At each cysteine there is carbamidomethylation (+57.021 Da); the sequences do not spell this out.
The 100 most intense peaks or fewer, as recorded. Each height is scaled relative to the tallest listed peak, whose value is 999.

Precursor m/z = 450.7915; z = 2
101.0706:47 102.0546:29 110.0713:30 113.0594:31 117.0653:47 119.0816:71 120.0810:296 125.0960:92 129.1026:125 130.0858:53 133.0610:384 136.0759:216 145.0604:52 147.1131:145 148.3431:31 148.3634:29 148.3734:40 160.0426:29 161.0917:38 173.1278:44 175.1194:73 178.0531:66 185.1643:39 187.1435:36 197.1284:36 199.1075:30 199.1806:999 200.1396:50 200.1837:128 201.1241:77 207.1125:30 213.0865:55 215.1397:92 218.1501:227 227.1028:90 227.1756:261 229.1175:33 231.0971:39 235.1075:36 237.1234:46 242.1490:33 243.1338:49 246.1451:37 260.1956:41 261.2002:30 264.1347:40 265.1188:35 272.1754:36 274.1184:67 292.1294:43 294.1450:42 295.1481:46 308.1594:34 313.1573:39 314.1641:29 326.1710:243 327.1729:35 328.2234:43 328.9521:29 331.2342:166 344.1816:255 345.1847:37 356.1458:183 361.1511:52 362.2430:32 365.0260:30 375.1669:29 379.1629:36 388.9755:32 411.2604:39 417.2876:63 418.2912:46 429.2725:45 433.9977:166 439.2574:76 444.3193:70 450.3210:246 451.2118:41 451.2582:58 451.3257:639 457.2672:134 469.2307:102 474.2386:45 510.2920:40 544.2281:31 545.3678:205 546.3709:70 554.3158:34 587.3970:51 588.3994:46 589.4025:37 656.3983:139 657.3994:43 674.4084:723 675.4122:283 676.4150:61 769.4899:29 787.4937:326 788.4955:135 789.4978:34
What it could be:
* LLETLIAK (0.99)
Molecular formula: C42H77N9O12; Theoretical neutral mass: 899.5692 Da; Explained intensity: 55%; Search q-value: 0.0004; Residues the ladder does not order: none
Peak annotations: imm E = 102.0546 | y(1)-H2O = 129.1026 | y(1)-NH3 = 130.0858 | y(1) = 147.1131 | TL-CO internal = 187.1435 | TL-H2O internal = 197.1284 | a(2) = 199.1806 | y(2)-H2O = 200.1396 | a(2) M+1 = 200.1837 | y(2)-NH3 = 201.1241 | ET-H2O internal = 213.0865 | TL internal = 215.1397 | y(2) = 218.1501 | b(2) = 227.1756 | ET internal = 231.0971 | LE internal = 243.1338 | LET-H2O internal = 326.1710 | LET-H2O internal M+1 = 327.1729 | a(3) = 328.2234 | y(3) = 331.2342 | LET internal = 344.1816 | LET internal M+1 = 345.1847 | a(4) = 429.2725 | b(4)-H2O = 439.2574 | y(4) = 444.3193 | b(4) = 457.2672 | y(5) = 545.3678 | y(5) M+1 = 546.3709 | y(6)-H2O = 656.3983 | y(6)-H2O M+1 = 657.3994 | y(6) = 674.4084 | y(6) M+1 = 675.4122 | y(6) M+2 = 676.4150 | y(7)-H2O = 769.4899 | y(7) = 787.4937 | y(7) M+1 = 788.4955 | y(7) M+2 = 789.4978

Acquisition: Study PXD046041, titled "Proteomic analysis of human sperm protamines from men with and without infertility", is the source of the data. Taxon: Homo sapiens. The study assesses protamine isoforms and post-translational modifications in human sperm to find how they differ in infertile men with reduced sperm motility or low sperm count. Sperm from fertile normozoospermic men, infertile asthenozoospermic men and infertile oligoasthenoteratozoospermic men were analysed by top-down and bottom-up LC-MS. These bottom-up runs digest gel-isolated protamine bands with trypsin, chymotrypsin or elastase. Conditions of this sample: material: sperm; extract: acid-extracted protamines, gel bands of protamine 1 and 2. Protease for the digest: trypsin. For these measurements the instrument was Orbitrap Fusion Lumos.